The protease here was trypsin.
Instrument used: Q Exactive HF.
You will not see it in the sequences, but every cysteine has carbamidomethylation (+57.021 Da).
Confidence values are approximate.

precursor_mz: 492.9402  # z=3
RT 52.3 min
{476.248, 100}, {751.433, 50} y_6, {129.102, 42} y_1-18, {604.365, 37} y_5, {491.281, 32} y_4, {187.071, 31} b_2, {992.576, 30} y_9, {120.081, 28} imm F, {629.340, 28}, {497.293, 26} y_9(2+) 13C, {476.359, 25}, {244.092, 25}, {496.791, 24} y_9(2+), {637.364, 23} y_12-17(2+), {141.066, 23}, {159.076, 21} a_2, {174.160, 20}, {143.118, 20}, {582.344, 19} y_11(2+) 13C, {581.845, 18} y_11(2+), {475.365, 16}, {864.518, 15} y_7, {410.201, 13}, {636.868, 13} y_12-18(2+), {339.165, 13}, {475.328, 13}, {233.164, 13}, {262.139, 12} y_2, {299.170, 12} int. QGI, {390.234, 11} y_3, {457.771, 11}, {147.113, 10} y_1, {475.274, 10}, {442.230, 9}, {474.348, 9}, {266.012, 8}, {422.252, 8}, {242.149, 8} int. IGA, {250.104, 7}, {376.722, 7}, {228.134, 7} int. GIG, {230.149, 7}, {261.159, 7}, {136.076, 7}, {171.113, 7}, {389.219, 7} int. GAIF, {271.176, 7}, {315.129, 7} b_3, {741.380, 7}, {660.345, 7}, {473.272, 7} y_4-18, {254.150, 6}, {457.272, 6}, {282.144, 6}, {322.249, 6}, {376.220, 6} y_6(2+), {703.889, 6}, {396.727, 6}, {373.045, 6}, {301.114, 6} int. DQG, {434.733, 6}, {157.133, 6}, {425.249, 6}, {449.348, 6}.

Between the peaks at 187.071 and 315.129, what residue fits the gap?
The gap is 128.058, which matches glutamine (Q), residue mass 128.059.

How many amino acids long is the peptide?
The peptide is 14 residues long.

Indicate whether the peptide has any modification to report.
No, none to report.

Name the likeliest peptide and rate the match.
ADQGIGAIFITKDK (0.99)

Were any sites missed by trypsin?
Uncut after K12; total 1.